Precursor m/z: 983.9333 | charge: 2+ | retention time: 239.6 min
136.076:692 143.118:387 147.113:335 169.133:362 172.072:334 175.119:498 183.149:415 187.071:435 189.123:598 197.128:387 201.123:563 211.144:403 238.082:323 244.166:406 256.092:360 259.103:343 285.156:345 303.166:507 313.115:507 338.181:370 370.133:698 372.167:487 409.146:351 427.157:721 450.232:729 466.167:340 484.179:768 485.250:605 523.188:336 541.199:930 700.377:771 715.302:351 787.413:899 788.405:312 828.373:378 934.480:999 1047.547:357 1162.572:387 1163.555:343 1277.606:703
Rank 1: EGSGGGGGMDDIFSHIFGGGL
Certainty: firm, 99%
Formula: C84H123N23O30S | Mass error: -0.3 ppm | Explained intensity: 64% | Backbone bonds with an ion: 10 of 20 | Protein: DnaJ homolog subfamily A member 2 (DNAJA2, O60884) | Residues: 76-96 | Protein's organism: Homo sapiens | Neutral mass: 1965.852 Da
Assignments: 172.072 = int GGG; 187.071 = b2; 189.123 = y2; 256.092 = b3-H2O; 259.103 = int GSGG; 285.156 = y4-H2O; 303.166 = y4; 313.115 = b4-H2O; 338.181 = int SHI; 370.133 = b5-H2O; 372.167 = int FSH; 427.157 = b6-H2O; 450.232 = y5; 484.179 = b7-H2O; 485.250 = int IFSH; 541.199 = b8-H2O; 700.377 = y7; 787.413 = y8; 934.480 = y9; 1047.547 = y10; 1162.572 = y11; 1277.606 = y12

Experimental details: Species: Homo sapiens. Fragmentation used: HCD.